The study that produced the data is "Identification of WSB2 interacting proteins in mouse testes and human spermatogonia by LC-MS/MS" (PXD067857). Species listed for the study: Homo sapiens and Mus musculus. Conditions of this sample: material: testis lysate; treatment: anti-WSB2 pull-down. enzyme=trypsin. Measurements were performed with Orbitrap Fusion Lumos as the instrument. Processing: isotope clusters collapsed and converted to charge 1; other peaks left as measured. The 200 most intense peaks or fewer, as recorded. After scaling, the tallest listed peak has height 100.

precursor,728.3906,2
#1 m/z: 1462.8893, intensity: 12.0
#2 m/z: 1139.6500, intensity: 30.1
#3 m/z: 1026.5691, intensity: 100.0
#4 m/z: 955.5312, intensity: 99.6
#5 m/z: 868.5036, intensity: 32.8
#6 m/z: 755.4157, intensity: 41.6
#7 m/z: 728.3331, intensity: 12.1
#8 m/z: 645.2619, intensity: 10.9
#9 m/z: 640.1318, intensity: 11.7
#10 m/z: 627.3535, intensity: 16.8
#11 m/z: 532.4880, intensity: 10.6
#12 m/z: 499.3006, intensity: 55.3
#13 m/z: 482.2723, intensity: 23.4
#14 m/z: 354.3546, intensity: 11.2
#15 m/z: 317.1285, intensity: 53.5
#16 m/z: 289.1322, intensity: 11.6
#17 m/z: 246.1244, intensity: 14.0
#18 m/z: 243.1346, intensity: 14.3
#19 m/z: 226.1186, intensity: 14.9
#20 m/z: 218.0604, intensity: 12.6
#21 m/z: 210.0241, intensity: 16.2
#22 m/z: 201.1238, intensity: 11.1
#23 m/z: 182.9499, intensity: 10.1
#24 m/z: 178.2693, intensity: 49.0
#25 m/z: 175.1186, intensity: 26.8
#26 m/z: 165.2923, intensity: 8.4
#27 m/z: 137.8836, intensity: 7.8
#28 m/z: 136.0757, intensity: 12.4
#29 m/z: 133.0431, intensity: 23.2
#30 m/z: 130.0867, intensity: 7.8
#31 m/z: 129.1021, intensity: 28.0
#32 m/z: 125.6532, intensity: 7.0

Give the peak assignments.
ion	m/z
y1	175.1186
y5	499.3006
y6	627.3535
y7	755.4157
y8	868.5036
y9	955.5312
y10	1026.5691
y11	1139.6500
b3	317.1285
y5-NH3	482.2723
a2	129.1021
a3	289.1322
internal SL	201.1238
internal GC[+57.0215]	218.0604
internal QP	226.1186
immonium C(cam)	133.0431

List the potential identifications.
VGC[+57.0215]LASLQQPGGIR (99%)

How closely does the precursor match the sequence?
Error +0.2 ppm vs. calculated m/z 728.3905.

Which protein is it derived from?
DNA-dependent protein kinase catalytic subunit (Prkdc, P97313, Mus musculus), residues 2879 to 2892.

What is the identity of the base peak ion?
m/z 1026.5691: y10, the last 10 residues (ASLQQPGGIR), charge 1+.

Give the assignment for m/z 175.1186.
The ion y1 gives the peak at m/z 175.1186; it corresponds to the last residue (R), charge 1+.